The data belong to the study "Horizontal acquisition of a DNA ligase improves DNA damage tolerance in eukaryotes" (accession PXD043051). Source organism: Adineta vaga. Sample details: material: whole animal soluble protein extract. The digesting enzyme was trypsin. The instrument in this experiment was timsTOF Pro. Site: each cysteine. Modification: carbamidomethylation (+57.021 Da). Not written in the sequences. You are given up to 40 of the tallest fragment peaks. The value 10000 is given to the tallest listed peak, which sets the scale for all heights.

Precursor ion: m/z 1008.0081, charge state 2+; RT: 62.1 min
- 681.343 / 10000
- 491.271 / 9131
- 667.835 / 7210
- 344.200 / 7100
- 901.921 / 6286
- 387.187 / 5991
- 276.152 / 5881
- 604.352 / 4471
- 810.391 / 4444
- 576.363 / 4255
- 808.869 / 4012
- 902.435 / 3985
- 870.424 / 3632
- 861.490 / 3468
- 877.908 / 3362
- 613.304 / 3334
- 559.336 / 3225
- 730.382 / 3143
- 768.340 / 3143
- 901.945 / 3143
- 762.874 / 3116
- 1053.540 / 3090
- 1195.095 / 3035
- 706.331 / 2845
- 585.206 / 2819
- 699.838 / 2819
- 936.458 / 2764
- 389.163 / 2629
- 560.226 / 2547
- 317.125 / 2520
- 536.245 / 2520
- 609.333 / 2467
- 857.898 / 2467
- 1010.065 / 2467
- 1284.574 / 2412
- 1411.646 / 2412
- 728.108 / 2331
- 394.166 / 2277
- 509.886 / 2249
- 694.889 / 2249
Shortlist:
- IVMFLKEDQTEYLEEK	firm, 99%
Error: +2.4 ppm
Bond coverage: 8 of 15
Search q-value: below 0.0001
Observed mass: 2014.002 Da
Stretches of unproven order: I1-V2, K6-E7, D8-T10, Y12-E14, E15-K16
Fragment ions:
- 681.343 / 10000 = y5
- 491.271 / 9131 = b4
- 667.835 / 7210 = b11²⁺
- 344.200 / 7100 = b3
- 901.921 / 6286 = y14²⁺
- 387.187 / 5991 = y3-H2O
- 276.152 / 5881 = y2
- 604.352 / 4471 = b5
- 810.391 / 4444 = y6
- 576.363 / 4255 = unknown
- 808.869 / 4012 = unknown
- 902.435 / 3985 = unknown
- 870.424 / 3632 = b14²⁺
- 861.490 / 3468 = b7
- 877.908 / 3362 = unknown
- 613.304 / 3334 = unknown
- 559.336 / 3225 = unknown
- 730.382 / 3143 = unknown
- 768.340 / 3143 = unknown
- 901.945 / 3143 = unknown
- 762.874 / 3116 = y12²⁺
- 1053.540 / 3090 = unknown
- 1195.095 / 3035 = unknown
- 706.331 / 2845 = y11²⁺
- 585.206 / 2819 = unknown
- 699.838 / 2819 = unknown
- 936.458 / 2764 = unknown
- 389.163 / 2629 = unknown
- 560.226 / 2547 = unknown
- 317.125 / 2520 = unknown
- 536.245 / 2520 = unknown
- 609.333 / 2467 = unknown
- 857.898 / 2467 = unknown
- 1010.065 / 2467 = unknown
- 1284.574 / 2412 = unknown
- 1411.646 / 2412 = y11
- 728.108 / 2331 = unknown
- 394.166 / 2277 = unknown
- 509.886 / 2249 = unknown
- 694.889 / 2249 = unknown